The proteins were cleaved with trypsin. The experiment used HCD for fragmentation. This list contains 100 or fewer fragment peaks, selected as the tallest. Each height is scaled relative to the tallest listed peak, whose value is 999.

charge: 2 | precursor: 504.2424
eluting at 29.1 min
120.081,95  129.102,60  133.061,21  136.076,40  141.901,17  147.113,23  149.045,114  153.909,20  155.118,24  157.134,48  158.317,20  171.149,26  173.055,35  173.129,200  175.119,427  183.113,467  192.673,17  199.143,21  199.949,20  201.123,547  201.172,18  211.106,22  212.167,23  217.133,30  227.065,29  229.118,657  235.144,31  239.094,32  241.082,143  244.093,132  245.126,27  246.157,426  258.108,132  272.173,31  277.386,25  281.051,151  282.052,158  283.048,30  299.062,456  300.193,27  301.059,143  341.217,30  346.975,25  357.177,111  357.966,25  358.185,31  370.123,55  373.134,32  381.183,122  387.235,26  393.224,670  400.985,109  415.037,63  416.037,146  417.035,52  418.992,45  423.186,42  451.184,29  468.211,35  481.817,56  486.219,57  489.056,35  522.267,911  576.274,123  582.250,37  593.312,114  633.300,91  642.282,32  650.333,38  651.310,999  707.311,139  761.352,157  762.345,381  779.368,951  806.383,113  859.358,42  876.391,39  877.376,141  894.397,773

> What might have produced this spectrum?
LDQEEFAR
Conf.: near certain

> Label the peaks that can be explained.
imm. F (120.08), y1 (175.12), a2 (201.12), b2-H2O (211.11), b2 (229.12), int DQ (244.09), y2 (246.16), int QE (258.11), b3 (357.18), int DQE (373.13), y6-H2O^2+ (381.18), y3 (393.22), b4-H2O (468.21), b4 (486.22), y4 (522.27), y5-H2O (633.30), y5 (651.31), y6-H2O (761.35), y6 (779.37), y7-H2O (876.39), y7-NH3 (877.38), y7 (894.40)